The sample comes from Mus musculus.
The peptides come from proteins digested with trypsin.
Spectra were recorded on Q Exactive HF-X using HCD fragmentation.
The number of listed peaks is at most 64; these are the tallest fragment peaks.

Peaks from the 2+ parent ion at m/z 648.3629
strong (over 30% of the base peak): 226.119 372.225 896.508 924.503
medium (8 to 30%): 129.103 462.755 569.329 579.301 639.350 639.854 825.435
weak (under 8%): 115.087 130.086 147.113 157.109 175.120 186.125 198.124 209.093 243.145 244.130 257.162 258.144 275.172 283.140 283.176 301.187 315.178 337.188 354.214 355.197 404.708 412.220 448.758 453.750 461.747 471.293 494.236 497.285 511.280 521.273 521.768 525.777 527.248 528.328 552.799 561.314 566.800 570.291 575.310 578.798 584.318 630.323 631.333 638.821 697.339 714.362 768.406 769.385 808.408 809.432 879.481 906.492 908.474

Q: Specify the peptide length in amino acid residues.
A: Number of residues: 13.

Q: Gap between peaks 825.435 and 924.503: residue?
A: The gap comes to 99.068. The residue that fits is valine (V), residue mass 99.068.

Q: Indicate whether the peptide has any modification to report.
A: No, none to report.

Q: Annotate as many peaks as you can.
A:
- 129.103: y1-H2O
- 130.086: y1-NH3
- 147.113: y1
- 198.124: int. PQ-CO
- 226.119: int. PQ
- 243.145: int. NK
- 257.162: y2-H2O
- 258.144: y2-NH3
- 275.172: y2
- 283.140: int. APGG
- 315.178: b3
- 354.214: y3-H2O
- 355.197: y3-NH3
- 372.225: y3
- 404.708: b9-NH3++
- 453.750: b10-H2O++
- 462.755: b10++
- 471.293: y4
- 511.280: b11++
- 566.800: b12-NH3++
- 575.310: b12++
- 639.854: precursor-NH3++
- 697.339: b8
- 808.408: b9-NH3
- 825.435: b9
- 896.508: a10
- 906.492: b10-H2O
- 924.503: b10

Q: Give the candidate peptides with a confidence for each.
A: RSAPGGGNKVPQK
Reliability: firm, 99%
Other possibilities: none close

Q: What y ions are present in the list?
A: y1, y2, y3 and y4.